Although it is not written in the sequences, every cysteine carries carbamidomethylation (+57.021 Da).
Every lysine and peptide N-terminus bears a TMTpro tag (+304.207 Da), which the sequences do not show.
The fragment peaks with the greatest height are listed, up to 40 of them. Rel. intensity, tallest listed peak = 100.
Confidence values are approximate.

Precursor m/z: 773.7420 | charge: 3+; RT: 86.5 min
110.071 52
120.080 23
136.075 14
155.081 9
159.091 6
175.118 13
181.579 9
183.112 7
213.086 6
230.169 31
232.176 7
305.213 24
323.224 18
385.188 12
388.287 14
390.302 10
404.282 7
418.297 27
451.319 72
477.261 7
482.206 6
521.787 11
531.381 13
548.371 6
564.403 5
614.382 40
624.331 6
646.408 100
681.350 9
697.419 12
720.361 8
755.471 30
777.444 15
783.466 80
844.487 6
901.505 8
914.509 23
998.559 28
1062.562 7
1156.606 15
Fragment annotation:
- 451.319: y1 +K
- 614.382: y2 +Y
- 1062.562: y6
- 418.297: b1 +L
- 531.381: b2 +L
- 646.408: b3 +D
- 783.466: b4 +H
- 914.509: b5 +M
- 521.787: b6++ +Q
- 1156.606: b7 +N
- 697.419: y3-CH4SO
- 844.487: y4-CH4SO
- 901.505: y5-CH4SO
- 998.559: y6-CH4SO
- 390.302: a1
- 755.471: a4
- 155.081: internal PG
- 110.071: imm H
- 120.080: imm F
- 136.075: imm Y
- 305.213: intact tag
Peptide call: LLDHMQNTPGFM[Oxidation]YK (0.99)
Modified residues: oxidation on M12
Formula: C92[13C]14H165N21[15N]4O28S2
Theoretical neutral mass: 2318.2048 Da
Mass error: -0.3 ppm
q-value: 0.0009
Protein: ATP-dependent RNA helicase DDX18 (Ddx18, Q8K363)
Location: 302-315
Residues the ladder does not order: P9-M12

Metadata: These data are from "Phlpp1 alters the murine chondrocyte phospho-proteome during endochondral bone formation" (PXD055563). The sample was sourced from Mus musculus. Proteins were subjected to digestion with trypsin. MS used: Orbitrap Fusion Lumos.